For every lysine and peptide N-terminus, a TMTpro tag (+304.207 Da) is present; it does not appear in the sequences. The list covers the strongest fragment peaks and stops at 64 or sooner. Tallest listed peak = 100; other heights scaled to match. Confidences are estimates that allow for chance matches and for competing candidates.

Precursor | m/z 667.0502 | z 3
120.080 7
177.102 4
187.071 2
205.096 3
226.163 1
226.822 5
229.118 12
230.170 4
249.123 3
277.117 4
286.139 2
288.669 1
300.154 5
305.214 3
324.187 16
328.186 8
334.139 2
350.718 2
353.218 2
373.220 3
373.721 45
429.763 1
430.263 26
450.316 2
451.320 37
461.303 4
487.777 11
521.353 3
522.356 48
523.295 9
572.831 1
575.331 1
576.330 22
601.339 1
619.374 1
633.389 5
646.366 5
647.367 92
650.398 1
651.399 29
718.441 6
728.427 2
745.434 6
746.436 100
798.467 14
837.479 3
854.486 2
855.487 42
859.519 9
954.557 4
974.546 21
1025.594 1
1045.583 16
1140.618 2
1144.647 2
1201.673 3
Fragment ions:
- y1, 451.320
- y1^2, 226.163
- y2, 522.356
- y3, 651.399
- y4, 798.467
- y5, 855.487
- y6, 954.557
- y7, 1025.594
- y8, 1140.618
- b2, 461.303
- b3, 576.330
- b4, 647.367
- b5, 746.436
- b6, 859.519
- b7, 974.546
- b8, 1045.583
- b9, 1144.647
- b10, 1201.673
- y3-H2O, 633.389
- y5-H2O, 837.479
- b5-H2O, 728.427
- a4, 619.374
- a5, 718.441
- int. GF-CO, 177.102
- int. DA, 187.071
- int. GF, 205.096
- int. ID, 229.118
- int. FE-CO, 249.123
- int. FE, 277.117
- int. VDA, 286.139
- int. IDA, 300.154
- int. VID, 328.186
- int. GFE, 334.139
- immonium F, 120.080
- intact tag, 305.214
Putative IDs:
1. GVDAVIDAVGFEAK, very high, 99%
PTMs: only the fixed ones; Mass error: +0.2 ppm; Explained intensity: 78%; Bonds covered: 12 of 13; Observed mass: 1998.129 Da; Order not shown by the fragments: G1-V2

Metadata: The digesting enzyme was trypsin. For these measurements the instrument was Orbitrap Fusion Lumos.